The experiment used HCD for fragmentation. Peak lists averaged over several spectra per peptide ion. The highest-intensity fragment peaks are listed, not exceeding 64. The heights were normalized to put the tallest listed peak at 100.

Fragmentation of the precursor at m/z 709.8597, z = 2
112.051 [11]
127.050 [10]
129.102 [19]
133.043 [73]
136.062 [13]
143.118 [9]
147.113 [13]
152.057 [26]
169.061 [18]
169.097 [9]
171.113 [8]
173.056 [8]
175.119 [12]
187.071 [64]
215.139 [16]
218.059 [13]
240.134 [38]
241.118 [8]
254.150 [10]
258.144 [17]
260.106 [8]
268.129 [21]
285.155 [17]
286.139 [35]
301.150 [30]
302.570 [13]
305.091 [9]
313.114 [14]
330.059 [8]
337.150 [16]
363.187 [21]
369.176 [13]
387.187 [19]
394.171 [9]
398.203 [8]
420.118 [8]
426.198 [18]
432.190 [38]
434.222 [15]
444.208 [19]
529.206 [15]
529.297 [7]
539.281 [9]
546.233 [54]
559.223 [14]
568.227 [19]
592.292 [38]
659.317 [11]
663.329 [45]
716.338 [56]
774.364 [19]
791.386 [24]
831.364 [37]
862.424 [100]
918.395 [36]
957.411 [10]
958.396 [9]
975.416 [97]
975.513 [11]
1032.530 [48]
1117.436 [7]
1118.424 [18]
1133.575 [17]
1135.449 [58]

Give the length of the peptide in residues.
The peptide is 15 residues long.

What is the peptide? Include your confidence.
GDLTGIAQAGTASEK
Confidence in the match: near certain

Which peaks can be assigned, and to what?
ion	m/z
y1-H2O	129.102
y1	147.113
b2	173.056
a3	258.144
b3-H2O	268.129
b3	286.139
int. AGTA	301.150
y3	363.187
b4-H2O	369.176
b4	387.187
b5-H2O	426.198
y4	434.222
b5	444.208
b6-H2O	539.281
y6	592.292
y7	663.329
y8-NH3	774.364
y8	791.386
y9	862.424
y10	975.513
y11	1032.530
y12	1133.575

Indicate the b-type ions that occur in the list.
b2, b3, b4 and b5.